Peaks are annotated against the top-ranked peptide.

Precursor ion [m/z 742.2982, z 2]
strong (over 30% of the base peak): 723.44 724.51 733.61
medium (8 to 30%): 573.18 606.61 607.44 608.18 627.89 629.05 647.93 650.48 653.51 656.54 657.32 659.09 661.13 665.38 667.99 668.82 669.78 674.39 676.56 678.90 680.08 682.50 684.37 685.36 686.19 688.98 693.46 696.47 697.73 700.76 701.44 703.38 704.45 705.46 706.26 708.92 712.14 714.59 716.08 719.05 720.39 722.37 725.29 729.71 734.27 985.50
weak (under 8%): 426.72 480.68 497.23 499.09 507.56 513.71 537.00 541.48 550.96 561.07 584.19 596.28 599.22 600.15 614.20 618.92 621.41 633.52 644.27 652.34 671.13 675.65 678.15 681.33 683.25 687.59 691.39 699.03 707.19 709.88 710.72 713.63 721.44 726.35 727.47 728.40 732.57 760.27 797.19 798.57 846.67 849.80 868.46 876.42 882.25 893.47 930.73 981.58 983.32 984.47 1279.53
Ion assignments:
- 584.19: b6-H2O
- 608.18: y5
- 627.89: y11++
- 722.37: y6
- 733.61: precursor-H2O++
- 876.42: b8
- 882.25: y7
- 983.32: y8
Suggested sequence: QTGDVTC(+57.02)NC(+57.02)TDGR
Match confidence: 90%
Modifications: carbamidomethylation on C7 and carbamidomethylation on C9
Molecular formula: C54H90N20O25S2
Theoretical neutral mass: 1482.5827 Da
Precursor mass error: -0.6 ppm
Backbone bonds with an ion: 5 of 12
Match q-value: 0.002
Protein: Prolow-density lipoprotein receptor-related protein 1 (Lrp1, Q91ZX7)
Organism: Mus musculus

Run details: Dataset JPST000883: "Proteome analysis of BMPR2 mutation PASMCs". The material is from Mus musculus. Sample details: material: pulmonary artery smooth muscle cells; genotype: BMPR2 mutant, PERK conditional knockout; treatment: hypoxia. Digestion of the proteins employed trypsin. These spectra were measured on Orbitrap Fusion ETD. Fragment tolerance: 0.5 m/z.